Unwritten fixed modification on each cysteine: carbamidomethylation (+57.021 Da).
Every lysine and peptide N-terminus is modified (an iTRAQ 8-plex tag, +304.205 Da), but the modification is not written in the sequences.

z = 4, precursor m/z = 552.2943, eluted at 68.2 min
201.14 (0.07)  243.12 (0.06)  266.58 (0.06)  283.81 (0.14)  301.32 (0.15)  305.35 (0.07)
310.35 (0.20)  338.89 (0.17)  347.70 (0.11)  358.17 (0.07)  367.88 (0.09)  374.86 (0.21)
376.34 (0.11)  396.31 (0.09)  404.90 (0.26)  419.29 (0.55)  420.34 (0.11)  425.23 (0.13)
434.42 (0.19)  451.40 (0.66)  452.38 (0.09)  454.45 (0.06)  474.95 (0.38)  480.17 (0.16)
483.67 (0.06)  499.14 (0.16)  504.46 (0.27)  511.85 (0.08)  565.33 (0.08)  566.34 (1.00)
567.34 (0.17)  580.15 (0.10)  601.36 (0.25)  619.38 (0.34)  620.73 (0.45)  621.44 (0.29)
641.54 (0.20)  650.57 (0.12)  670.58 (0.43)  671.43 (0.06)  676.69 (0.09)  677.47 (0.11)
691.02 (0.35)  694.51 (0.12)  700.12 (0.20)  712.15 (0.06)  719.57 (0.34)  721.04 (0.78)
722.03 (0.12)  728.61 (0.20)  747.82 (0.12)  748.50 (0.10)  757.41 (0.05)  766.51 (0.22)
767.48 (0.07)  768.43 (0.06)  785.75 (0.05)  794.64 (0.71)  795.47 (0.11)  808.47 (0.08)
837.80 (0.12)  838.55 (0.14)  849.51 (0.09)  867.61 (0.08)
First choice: NISFTVW(diox)DVGGQDK 90%
Modifications: dioxidation on W7
Precursor error: -2.1 ppm
Intensity explained: 72%
Cleavages seen: 13 of 13
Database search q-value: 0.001
Neutral mass: 2205.148 Da
Explained peaks: y2++ at 283.81, y3++ at 347.70, y4++ at 376.34, y5++ at 404.90, b1 at 419.29, b1 iso1 at 420.34, b5++ or y1-NH3 at 434.42, y1 at 451.40, y1 iso1 at 452.38, y6++ at 454.45, a2 at 504.46, y7++ at 511.85, y2 at 566.34, y2 iso1 at 567.34, b3-H2O at 601.36, b3 at 619.38, y8++ at 620.73, b8-H2O++ at 641.54, b8++ at 650.57, y9++ at 670.58, b9-H2O++ at 691.02, y3 at 694.51, b9++ at 700.12, b10-H2O++ at 719.57, y10++ at 721.04, b10++ at 728.61, b4-H2O at 748.50, b4 at 766.51, b4 iso1 at 767.48, y11++ at 794.64, y5 at 808.47, y12++ at 837.80, b5-H2O at 849.51, b5 at 867.61

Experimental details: organism=Rattus rattus. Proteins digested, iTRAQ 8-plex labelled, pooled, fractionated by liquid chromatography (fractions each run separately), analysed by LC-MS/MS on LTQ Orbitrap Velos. The sample: material: INS-1E insulinoma cells; strain: INS-1E. The proteins had been digested by trypsin. Fragmentation by CID; spectra measured on LTQ Orbitrap Velos. Fragments were measured at unit resolution, so match them within 0.5 m/z.